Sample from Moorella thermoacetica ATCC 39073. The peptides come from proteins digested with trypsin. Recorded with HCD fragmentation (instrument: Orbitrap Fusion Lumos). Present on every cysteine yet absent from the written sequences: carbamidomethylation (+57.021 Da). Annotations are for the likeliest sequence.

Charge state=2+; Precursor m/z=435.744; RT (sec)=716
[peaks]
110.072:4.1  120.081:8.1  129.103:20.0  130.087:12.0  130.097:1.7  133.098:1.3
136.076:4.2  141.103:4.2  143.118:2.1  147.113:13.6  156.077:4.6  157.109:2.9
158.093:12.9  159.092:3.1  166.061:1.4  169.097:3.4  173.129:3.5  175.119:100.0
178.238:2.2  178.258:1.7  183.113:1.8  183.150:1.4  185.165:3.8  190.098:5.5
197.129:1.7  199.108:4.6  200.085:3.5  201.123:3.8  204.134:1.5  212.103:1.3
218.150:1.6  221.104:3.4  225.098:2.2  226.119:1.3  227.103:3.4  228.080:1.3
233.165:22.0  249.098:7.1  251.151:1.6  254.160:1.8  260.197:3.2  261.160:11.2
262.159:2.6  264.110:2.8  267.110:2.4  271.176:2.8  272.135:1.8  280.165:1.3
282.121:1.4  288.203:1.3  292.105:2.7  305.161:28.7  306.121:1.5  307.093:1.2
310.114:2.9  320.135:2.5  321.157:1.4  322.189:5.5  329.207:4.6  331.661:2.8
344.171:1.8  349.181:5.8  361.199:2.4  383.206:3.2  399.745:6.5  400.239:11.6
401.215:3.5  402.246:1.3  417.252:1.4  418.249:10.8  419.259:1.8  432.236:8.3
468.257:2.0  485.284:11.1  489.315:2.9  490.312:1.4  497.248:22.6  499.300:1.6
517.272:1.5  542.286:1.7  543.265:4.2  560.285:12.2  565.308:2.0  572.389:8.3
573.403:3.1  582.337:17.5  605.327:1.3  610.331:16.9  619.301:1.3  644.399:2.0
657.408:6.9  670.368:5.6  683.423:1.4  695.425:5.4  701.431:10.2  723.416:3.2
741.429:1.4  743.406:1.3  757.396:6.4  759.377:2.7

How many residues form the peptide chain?
8 residues long.

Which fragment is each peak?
{"175.119": "y1", "485.284": "y4", "670.368": "y6", "757.396": "y7", "201.123": "b2", "157.109": "y1-H2O", "158.093": "y1-NH3", "272.135": "y2-NH3", "468.257": "y4-NH3", "183.113": "b2-H2O", "173.129": "a2"}

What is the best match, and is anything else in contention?
LSGQPVNR [85%]

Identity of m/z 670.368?
The peak at m/z 670.368 is y6: the last 6 residues (GQPVNR), charge 1+.

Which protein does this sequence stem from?
Heterodisulfide reductase, C subunit (Moth_1196, Q2RJ79), residues 19 to 26 (other genes whose proteins hold it: 1).